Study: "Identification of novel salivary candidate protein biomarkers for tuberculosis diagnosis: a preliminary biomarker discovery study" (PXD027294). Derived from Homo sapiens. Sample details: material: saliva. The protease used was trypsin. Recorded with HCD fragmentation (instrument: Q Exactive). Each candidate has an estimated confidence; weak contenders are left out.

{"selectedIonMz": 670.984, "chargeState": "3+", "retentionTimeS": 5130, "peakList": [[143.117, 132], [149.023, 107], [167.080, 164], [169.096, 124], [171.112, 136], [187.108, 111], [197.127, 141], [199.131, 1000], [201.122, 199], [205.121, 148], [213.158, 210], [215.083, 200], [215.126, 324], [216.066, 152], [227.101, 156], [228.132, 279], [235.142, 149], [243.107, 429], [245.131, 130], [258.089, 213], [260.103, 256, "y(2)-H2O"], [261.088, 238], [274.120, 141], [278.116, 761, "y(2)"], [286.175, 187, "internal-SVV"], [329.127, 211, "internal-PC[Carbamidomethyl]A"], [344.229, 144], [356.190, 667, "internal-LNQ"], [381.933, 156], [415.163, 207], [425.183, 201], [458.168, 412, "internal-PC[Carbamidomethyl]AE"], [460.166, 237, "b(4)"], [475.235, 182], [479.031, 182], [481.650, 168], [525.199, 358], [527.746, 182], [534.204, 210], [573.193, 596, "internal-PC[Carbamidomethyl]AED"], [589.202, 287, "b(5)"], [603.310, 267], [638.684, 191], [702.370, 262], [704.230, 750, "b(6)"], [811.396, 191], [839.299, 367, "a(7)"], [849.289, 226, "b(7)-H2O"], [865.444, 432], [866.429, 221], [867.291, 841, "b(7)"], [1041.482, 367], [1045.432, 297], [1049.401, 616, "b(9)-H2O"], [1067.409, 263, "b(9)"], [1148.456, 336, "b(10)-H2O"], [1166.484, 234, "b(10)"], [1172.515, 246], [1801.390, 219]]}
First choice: MPC[Carbamidomethyl]AEDYLSVVLNQLC[Carbamidomethyl]V - 90%
Mods: carbamidomethylation on C3 and carbamidomethylation on C16
Elemental formula: C86H139N21O28S3
Intensity explained: 43%
Bond coverage: 7 of 16
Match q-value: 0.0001
Organism: Homo sapiens
Peptide ends: one end was not made by the enzyme
Order not fixed by the main ion series: M1-A4, L8-S9, V11-L15, C16-V17